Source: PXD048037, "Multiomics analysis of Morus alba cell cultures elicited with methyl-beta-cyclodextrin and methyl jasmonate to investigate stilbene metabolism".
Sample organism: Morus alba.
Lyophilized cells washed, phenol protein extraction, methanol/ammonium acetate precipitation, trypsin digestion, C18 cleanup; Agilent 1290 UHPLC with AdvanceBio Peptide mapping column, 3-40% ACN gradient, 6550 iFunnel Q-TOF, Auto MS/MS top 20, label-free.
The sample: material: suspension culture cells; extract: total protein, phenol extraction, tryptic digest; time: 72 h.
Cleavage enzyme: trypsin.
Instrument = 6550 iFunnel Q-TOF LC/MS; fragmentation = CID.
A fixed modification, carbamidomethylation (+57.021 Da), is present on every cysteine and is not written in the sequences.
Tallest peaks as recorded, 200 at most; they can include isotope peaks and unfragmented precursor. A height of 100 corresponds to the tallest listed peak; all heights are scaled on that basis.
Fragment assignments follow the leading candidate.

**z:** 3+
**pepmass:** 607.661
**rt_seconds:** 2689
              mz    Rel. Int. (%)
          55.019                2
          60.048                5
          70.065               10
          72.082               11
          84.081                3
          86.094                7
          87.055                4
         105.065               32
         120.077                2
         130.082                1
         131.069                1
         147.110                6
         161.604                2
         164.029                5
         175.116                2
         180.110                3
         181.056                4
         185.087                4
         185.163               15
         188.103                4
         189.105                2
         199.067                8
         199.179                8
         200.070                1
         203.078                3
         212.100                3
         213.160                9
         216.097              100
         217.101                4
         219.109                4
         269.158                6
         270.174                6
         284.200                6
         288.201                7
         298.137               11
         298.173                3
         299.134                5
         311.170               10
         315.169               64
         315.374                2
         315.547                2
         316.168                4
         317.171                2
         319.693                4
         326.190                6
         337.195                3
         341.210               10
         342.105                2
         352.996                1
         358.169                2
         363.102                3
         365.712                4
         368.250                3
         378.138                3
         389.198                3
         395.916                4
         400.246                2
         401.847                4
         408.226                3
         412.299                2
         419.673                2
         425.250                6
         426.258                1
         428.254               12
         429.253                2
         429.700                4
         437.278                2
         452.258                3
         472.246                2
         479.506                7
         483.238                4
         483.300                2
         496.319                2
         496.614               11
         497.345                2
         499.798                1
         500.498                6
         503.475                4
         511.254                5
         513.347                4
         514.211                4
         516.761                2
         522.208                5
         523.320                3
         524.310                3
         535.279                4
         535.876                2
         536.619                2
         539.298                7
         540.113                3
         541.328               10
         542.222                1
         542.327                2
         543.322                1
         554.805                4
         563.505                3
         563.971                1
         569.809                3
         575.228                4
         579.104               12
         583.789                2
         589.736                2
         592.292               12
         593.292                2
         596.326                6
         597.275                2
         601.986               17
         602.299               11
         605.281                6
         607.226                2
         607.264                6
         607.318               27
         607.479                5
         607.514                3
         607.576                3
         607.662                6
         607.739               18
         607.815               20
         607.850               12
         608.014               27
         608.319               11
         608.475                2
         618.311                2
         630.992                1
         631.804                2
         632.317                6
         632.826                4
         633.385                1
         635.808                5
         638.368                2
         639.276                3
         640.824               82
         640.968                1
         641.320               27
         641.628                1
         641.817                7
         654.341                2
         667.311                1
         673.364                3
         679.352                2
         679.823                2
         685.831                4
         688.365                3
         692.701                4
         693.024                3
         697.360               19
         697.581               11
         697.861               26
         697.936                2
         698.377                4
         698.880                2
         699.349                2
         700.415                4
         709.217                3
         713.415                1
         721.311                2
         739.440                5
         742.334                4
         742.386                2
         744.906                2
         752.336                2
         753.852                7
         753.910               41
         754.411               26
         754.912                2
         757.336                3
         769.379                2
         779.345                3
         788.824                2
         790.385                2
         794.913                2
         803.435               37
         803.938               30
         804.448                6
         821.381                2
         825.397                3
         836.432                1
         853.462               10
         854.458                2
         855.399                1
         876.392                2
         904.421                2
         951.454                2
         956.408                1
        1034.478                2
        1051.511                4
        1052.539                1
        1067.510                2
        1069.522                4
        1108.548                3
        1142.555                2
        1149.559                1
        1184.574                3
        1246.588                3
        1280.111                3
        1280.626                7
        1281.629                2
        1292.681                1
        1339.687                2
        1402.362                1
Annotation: 175.116: y1+ +R | 288.201: y2+ +L | 539.298: y5+ +GGH | 638.368: y6+ +V | 319.693: y6++ | 853.462: y8+ +NT | 1069.522: y10+ +SE | 535.279: y10++ | 592.292: y11++ +N | 1280.626: y12+ +P | 640.824: y12++ | 697.360: y13++ +L | 753.910: y14++ +I | 803.435: y15++ +V | 216.097: b2+ +SQ | 315.169: b3+ +V | 428.254: b4+ +I | 541.328: b5+ +L | 1339.687: b13+ | 408.226: y3-NH3+ | 311.170: y6-NH3++ | 836.432: y8-NH3+ | 483.238: y9-NH3++ | 1051.511: y10-H2O+ | 583.789: y11-NH3++ | 631.804: y12-H2O++ | 632.317: y12-NH3++ | 688.365: y13-H2O++ | 744.906: y14-H2O++ | 794.913: y15-NH3++ | 199.067: b2-NH3+ | 298.137: b3-NH3+ | 523.320: b5-H2O+ | 524.310: b5-NH3+ | 188.103: a2+ | 601.986: parent-NH3+++ | 185.163: internal VI-CO | 212.100: internal PN | 213.160: internal VI | 299.134: internal PNS | 542.222: internal PNSEN | 70.065: P immonium | 72.082: V immonium | 86.094: L/I immonium | 87.055: N immonium | 200.070: b2-NH3+ M+1 | 217.101: b2+ M+1 | 429.253: b4+ M+1 | 542.327: b5+ M+1 | 641.320: y12++ M+1 | 641.817: y12++ M+2 | 697.861: y13++ M+1 | 754.411: y14++ M+1 | 754.912: y14++ M+2 | 803.938: y15++ M+1 | 854.458: y8+ M+1 | 1281.629: y12+ M+1
Interpretation: SQVILPNSENTVGGHLR (0.99)
Mods: none; Formula: C77H129N25O26; Calculated monoisotopic mass: 1819.9541 Da; Bonds covered: 12 of 16; Observed mass: 1819.961 Da; Residues whose order the peaks leave open: S1-Q2, S8-E9, N10-T11, G14-H15